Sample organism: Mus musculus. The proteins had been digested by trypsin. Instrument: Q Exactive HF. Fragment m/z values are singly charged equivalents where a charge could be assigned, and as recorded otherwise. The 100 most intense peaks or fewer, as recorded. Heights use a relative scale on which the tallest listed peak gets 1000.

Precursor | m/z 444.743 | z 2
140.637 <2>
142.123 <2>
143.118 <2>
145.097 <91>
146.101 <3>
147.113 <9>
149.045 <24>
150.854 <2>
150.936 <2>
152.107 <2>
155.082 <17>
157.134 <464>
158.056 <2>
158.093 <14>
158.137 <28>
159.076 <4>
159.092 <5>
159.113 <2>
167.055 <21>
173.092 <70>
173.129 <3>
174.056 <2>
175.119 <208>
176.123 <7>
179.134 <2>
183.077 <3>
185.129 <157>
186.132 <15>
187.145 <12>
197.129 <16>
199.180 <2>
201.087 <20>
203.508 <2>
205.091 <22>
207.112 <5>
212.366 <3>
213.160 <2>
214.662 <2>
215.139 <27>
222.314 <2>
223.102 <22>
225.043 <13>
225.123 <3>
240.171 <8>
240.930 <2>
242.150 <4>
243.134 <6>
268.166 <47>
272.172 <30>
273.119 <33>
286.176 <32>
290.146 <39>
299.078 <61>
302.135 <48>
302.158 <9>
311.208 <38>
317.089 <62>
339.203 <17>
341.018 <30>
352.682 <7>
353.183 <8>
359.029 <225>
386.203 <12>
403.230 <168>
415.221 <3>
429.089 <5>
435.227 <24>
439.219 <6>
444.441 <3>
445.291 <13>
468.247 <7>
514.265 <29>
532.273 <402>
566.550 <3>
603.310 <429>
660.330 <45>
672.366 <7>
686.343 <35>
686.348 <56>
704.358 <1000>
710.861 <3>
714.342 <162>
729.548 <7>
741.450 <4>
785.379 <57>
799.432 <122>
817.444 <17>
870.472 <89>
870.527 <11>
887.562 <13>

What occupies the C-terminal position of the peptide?
Residue: arginine (R).

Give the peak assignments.
704.358 y6
157.134 a2
603.310 y5
532.273 y4
175.119 y1
403.230 y3
185.129 b2
799.432 y7-H2O
145.097 int(TA-CO)
173.092 int(TA)
686.348 y6-H2O
302.135 int(TAE)
268.166 b3-H2O
290.146 y2
273.119 y2-NH3
286.176 b3
514.265 y4-H2O
158.137 a2 M+1
215.139 int(LT)
201.087 int(AE)
339.203 b4-H2O
817.444 y7
155.082 int(TA-H2O)
197.129 int(LT-H2O)
186.132 b2 M+1
158.093 y1-NH3
187.145 int(LT-CO)
386.203 y3-NH3
302.158 y5^2
468.247 b5-H2O
352.682 y6^2
176.123 y1 M+1
243.134 int(EI)
415.221 int(LTAE)
183.077 int(AE-H2O)
146.101 int(TA-CO) M+1
225.123 int(EI-H2O)

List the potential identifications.
ALTAEIDR [99%]

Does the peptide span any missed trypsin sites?
None present.

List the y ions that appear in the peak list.
y1, y2, y3, y4, y5, y6 and y7.

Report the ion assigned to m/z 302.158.
For m/z 302.158, the assignment is y5^2: the last 5 residues (AEIDR), charge 2+.